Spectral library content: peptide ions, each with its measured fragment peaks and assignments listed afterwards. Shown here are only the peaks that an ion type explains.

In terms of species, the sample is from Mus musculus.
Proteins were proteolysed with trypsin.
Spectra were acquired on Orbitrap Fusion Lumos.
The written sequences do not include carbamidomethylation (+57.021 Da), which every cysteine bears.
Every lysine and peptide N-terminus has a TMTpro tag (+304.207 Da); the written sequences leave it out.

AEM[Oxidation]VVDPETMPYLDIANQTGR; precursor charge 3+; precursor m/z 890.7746
#1 136.075[213] imm(Y)
#2 158.092[42] y1-NH3
#3 175.119[176] y1
#4 185.092[33] int DP-CO
#5 186.087[41] int AN
#6 199.107[120] int PE-CO
#7 201.123[40] int LD-CO
#8 213.087[100] int DP
#9 227.102[208] int PE
#10 229.118[39] int LD
#11 232.140[42] y2
#12 233.128[146] int PY-CO
#13 243.109[39] int NQ
#14 261.123[147] int PY
#15 305.214[218] tag ion
#16 310.139[404] int PET-H2O
#17 328.150[166] int PET
#18 348.258[36] a1
#19 376.251[145] b1
#20 392.181[41] int YLD
#21 461.247[40] y4
#22 489.234[170] int PYLD
#23 505.294[281] b2
#24 575.287[62] y5
#25 588.331[114] b3-CH4SO
#26 646.326[226] y6
#27 652.329[382] b3
#28 687.400[107] b4-CH4SO
#29 723.402[62] a4
#30 751.397[292] b4
#31 759.410[459] y7
#32 786.467[127] b5-CH4SO
#33 850.466[239] b5
#34 874.437[221] y8
#35 901.493[361] b6-CH4SO
#36 965.492[547] b6
#37 987.520[152] y9
#38 1150.581[145] y10
#39 1230.610[38] y11-NH3
#40 1247.636[1000] y11
Match probability: 99%

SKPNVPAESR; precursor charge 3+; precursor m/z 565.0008
#1 112.087[55] imm(R-NH3)
#2 158.092[300] y1-NH3
#3 175.119[704] y1
#4 245.124[154] y2-NH3
#5 262.151[1000] y2
#6 298.140[213] int PAE
#7 305.215[504] tag ion
#8 311.171[139] int PNV
#9 385.172[80] int PAES
#10 392.247[163] b1
#11 412.778[186] b2 2+
#12 542.257[345] y5-NH3
#13 559.284[792] y5
#14 658.352[177] y6
#15 755.369[104] y7-NH3
#16 852.423[98] y8-NH3
#17 869.447[979] y8
#18 1035.645[392] b4
#19 1106.719[283] a5
#20 1134.713[172] b5
#21 1692.990[183] precursor
Match probability: 99%